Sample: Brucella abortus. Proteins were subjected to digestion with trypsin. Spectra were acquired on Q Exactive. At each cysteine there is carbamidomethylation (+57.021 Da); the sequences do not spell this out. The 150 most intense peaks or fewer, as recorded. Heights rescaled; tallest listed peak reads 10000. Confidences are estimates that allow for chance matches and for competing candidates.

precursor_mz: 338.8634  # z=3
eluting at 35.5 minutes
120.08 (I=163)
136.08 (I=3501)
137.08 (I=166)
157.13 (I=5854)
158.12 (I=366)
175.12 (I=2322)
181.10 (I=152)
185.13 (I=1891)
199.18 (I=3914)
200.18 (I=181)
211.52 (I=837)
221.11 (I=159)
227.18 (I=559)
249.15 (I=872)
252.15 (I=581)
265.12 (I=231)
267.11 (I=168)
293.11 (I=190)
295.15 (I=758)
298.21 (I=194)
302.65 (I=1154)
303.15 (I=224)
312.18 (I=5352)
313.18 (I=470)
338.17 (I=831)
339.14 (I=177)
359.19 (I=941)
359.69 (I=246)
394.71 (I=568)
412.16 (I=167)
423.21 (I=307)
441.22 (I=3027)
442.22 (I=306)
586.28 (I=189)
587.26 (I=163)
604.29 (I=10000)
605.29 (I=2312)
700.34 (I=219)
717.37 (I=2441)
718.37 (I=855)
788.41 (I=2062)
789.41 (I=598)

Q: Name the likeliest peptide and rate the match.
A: LIALYEHR - very high, 99%

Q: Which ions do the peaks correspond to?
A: 604.29 [y4], 157.13 [IA-CO internal], 312.18 [y2], 199.18 [a2], 136.08 [immonium Y], 441.22 [y3], 717.37 [y5], 175.12 [y1], 605.29 [y4 isotope], 788.41 [y6], 185.13 [IA internal], 302.65 [y4++], 359.19 [y5++], 718.37 [y5 isotope], 295.15 [y2-NH3], 789.41 [y6 isotope], 394.71 [y6++], 227.18 [b2], 313.18 [y2 isotope], 423.21 [y3-H2O], 359.69 [y5++ isotope], 265.12 [YE-CO internal], 303.15 [y4++ isotope], 700.34 [y5-NH3], 298.21 [b3], 293.11 [YE internal], 586.28 [y4-H2O], 200.18 [a2 isotope], 267.11 [EH internal], 137.08 [immonium Y isotope], 587.26 [y4-NH3]

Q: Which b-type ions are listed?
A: b2 and b3.

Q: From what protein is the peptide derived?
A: Glucose-6-phosphate isomerase (pgi, Q57F73), residues 484 to 491.

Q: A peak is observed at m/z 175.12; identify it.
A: Ion y1 is the peak at m/z 175.12: the last residue (R), charge 1+.